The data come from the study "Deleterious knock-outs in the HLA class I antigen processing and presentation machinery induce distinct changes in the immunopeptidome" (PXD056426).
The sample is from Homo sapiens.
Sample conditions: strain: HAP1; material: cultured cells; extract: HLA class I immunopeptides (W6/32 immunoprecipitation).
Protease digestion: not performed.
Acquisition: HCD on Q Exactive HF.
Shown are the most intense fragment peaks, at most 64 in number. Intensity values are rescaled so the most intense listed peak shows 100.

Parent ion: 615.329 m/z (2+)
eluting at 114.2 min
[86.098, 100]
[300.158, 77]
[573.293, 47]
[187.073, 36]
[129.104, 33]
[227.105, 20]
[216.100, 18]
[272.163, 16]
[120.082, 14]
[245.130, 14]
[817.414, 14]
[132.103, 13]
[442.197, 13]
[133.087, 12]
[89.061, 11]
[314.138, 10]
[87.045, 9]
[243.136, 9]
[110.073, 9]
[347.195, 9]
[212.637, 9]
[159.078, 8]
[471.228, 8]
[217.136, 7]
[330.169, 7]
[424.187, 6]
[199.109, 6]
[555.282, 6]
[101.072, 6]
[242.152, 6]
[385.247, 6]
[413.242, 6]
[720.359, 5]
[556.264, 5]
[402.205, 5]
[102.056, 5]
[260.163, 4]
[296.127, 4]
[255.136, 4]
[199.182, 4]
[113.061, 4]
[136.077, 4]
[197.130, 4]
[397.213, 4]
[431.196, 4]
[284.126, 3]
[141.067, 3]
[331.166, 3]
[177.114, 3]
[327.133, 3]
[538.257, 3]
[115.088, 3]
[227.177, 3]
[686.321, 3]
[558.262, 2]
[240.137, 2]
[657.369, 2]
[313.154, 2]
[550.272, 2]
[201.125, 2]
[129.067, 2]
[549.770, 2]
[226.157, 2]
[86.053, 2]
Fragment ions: {"immonium L/I": 86.098, "immonium Q": 101.072, "immonium E": 102.056, "immonium F": 120.082, "y1": 132.103, "a2": 159.078, "b2": 187.073, "internal PE-CO": 199.109, "internal IL-CO": 199.182, "internal SQ": 216.100, "internal PF-CO": 217.136, "internal PE": 227.105, "internal IL": 227.177, "y2-H2O": 242.152, "y2-NH3": 243.136, "internal PF": 245.130, "y2": 260.163, "a3": 272.163, "internal PES-H2O": 296.127, "b3": 300.158, "internal PES": 314.138, "y3-NH3": 330.169, "y3": 347.195, "a4": 385.247, "b4": 413.242, "internal PESQ": 442.197, "internal PFPE": 471.228, "y5-H2O": 555.282, "y5-NH3": 556.264, "internal PFPES": 558.262, "y5": 573.293, "b6": 657.369, "internal PFPESQ": 686.321, "y6": 720.359, "y7": 817.414}
Hits:
- GEILPFPESQL (confident, 99%)
Monoisotopic mass: 1228.6340 Da
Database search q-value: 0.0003
Measured neutral mass: 1228.643 Da